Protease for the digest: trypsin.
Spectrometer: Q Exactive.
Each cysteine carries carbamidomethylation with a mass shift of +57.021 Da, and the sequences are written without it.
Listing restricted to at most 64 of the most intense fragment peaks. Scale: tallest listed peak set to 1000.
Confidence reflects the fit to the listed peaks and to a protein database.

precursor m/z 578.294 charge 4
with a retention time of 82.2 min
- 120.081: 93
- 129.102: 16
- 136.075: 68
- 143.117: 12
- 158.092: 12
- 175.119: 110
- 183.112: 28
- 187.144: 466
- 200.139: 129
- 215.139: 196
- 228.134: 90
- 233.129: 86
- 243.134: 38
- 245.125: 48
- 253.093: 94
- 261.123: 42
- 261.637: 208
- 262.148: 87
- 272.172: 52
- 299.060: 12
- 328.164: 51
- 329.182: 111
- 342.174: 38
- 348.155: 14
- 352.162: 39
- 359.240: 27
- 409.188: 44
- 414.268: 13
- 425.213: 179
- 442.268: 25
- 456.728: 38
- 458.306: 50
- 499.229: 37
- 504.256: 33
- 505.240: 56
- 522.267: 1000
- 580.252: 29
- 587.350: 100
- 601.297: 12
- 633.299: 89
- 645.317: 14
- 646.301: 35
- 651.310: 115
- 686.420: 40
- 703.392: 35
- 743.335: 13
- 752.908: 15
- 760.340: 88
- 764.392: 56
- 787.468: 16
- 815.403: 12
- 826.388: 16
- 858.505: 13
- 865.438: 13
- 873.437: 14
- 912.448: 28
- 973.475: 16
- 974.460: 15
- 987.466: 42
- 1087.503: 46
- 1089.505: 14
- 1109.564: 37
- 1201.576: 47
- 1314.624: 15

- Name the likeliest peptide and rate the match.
  TLNINFFVHDPFTLEPYSR [confident, 99%]

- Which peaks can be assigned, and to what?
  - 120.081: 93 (F immonium)
- 129.102: 16 (unassigned)
- 136.075: 68 (Y immonium)
- 143.117: 12 (unassigned)
- 158.092: 12 (y1-NH3)
- 175.119: 110 (y1)
- 183.112: 28 (unassigned)
- 187.144: 466 (a2)
- 200.139: 129 (LN-CO internal)
- 215.139: 196 (b2)
- 228.134: 90 (LN internal)
- 233.129: 86 (PY-CO internal)
- 243.134: 38 (LE internal)
- 245.125: 48 (y2-NH3)
- 253.093: 94 (HD internal)
- 261.123: 42 (PY internal)
- 261.637: 208 (y4 2+)
- 262.148: 87 (y2)
- 272.172: 52 (unassigned)
- 299.060: 12 (unassigned)
- 328.164: 51 (unassigned)
- 329.182: 111 (b3)
- 342.174: 38 (NIN internal)
- 348.155: 14 (PYS internal)
- 352.162: 39 (VHD internal)
- 359.240: 27 (unassigned)
- 409.188: 44 (NFF internal)
- 414.268: 13 (a4)
- 425.213: 179 (y3)
- 442.268: 25 (b4)
- 456.728: 38 (unassigned)
- 458.306: 50 (unassigned)
- 499.229: 37 (FVHD internal)
- 504.256: 33 (y4-H2O)
- 505.240: 56 (y4-NH3)
- 522.267: 1000 (y4)
- 580.252: 29 (unassigned)
- 587.350: 100 (unassigned)
- 601.297: 12 (b10 2+)
- 633.299: 89 (y5-H2O)
- 645.317: 14 (unassigned)
- 646.301: 35 (unassigned)
- 651.310: 115 (y5)
- 686.420: 40 (unassigned)
- 703.392: 35 (unassigned)
- 743.335: 13 (unassigned)
- 752.908: 15 (unassigned)
- 760.340: 88 (unassigned)
- 764.392: 56 (y6)
- 787.468: 16 (unassigned)
- 815.403: 12 (unassigned)
- 826.388: 16 (unassigned)
- 858.505: 13 (unassigned)
- 865.438: 13 (y7)
- 873.437: 14 (unassigned)
- 912.448: 28 (unassigned)
- 973.475: 16 (unassigned)
- 974.460: 15 (unassigned)
- 987.466: 42 (unassigned)
- 1087.503: 46 (unassigned)
- 1089.505: 14 (unassigned)
- 1109.564: 37 (y9)
- 1201.576: 47 (unassigned)
- 1314.624: 15 (unassigned)
Probably mixed in: ETSSTKQDATVEVAIR [z=3] - y3 359.24, y4 458.31, y5 587.35, y6 686.42, y7 787.47, y8 858.51